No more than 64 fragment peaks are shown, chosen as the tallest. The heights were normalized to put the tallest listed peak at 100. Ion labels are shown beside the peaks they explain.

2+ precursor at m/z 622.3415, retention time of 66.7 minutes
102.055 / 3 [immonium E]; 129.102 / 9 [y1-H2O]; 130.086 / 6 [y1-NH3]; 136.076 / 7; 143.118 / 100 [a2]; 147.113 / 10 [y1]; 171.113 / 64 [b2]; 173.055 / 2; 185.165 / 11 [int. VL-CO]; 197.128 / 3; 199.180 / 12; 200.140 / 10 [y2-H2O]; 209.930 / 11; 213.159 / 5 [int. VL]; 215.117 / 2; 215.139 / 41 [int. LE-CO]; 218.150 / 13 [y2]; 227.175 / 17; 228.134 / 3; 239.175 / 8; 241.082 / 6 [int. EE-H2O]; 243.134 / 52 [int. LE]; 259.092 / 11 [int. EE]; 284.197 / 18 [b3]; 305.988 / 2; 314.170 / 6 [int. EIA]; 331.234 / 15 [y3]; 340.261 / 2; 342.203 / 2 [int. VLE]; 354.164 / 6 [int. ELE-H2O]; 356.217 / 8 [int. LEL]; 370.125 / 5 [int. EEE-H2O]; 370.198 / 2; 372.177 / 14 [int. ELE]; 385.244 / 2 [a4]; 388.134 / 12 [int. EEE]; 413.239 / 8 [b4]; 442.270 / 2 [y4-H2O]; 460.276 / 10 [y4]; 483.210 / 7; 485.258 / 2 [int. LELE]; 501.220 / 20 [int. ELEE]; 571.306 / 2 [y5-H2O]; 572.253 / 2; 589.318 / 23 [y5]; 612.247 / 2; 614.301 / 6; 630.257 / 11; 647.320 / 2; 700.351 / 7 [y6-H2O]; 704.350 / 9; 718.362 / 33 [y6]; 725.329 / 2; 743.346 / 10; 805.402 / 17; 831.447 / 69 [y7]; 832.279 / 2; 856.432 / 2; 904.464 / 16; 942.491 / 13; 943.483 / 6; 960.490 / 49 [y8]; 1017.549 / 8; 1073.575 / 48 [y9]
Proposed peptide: AVLELEEEIAK [99%]
Modifications: none | Molecular formula: C55H94N12O20 | Theoretical neutral mass: 1242.6707 Da | Matched intensity: 79% | Cleavages seen: 9 of 10 | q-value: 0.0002 | Protein: endopeptidase La (CD630_05640, Q189A7) | Protein's organism: Clostridioides difficile
Likely interfering peptide: LLIVTGC[+57.0215]LAQR (2+, m/z 622.36): b2 227.175, b3 340.261, y6 704.350, y7 805.402, y8 904.464, y9 1017.549

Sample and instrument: The sample was prepared from Clostridioides difficile 630. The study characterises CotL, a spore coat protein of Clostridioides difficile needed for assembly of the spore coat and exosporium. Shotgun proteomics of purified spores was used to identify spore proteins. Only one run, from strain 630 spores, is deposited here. Recorded for this sample: strain: 630; material: spores; extract: total spore proteins, urea 8 M. Cleavage enzyme: trypsin. Instrument: Q Exactive HF, HCD.